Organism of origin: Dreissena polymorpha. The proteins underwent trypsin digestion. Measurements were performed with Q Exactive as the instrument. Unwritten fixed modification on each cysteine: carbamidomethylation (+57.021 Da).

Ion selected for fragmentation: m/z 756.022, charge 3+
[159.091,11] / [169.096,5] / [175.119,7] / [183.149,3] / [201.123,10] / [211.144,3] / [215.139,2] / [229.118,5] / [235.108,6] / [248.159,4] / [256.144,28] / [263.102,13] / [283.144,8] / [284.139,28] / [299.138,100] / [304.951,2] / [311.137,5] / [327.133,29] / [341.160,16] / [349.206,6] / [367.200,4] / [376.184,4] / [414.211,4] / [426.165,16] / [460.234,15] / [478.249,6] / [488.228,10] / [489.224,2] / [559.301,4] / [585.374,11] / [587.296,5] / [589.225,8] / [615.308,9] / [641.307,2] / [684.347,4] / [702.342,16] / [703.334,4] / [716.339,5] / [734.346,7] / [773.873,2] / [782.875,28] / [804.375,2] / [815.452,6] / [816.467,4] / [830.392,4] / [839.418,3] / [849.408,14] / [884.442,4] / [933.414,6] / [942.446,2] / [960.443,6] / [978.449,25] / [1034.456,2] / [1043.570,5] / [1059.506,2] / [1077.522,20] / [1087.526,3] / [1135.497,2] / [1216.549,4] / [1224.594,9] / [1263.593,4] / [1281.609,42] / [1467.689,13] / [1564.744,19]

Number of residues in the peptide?
18 amino acid residues.

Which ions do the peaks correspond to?
248.159 y2 +TK; 349.206 y3 +T; 478.249 y4 +E; 615.308 y5 +H; 702.342 y6 +S; 849.408 y7 +F; 978.449 y8 +E; 1077.522 y9 +V; 1224.594 y10 +F; 1281.609 y11 +G; 641.307 y11^2; 1467.689 y12 +W; 734.346 y12^2; 782.875 y13^2 +P; 839.418 y14^2 +I; 327.133 b2 +YY; 589.225 b4 +FD; 460.234 y4-H2O; 960.443 y8-H2O; 1059.506 y9-H2O; 1263.593 y11-H2O; 773.873 y13-H2O^2; 299.138 a2; 183.149 IP-CO internal; 201.123 DI-CO internal; 211.144 IP internal; 229.118 DI internal; 235.108 FS internal; 256.144 PW-CO internal; 263.102 FD internal; 283.144 YF-CO internal; 284.139 PW internal; 311.137 YF internal; 341.160 PWG internal; 376.184 FDI internal; 426.165 YFD internal; 488.228 PWGF internal; 587.296 PWGFV internal; 716.339 PWGFVE internal; 159.091 immonium W

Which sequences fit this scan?
YYFDIPWGFVEFSHETTK (confidence 99%)

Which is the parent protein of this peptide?
Uncharacterized protein (DPMN_138111, A0A9D4JGZ5), residues 39 to 56.

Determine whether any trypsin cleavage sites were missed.
Zero.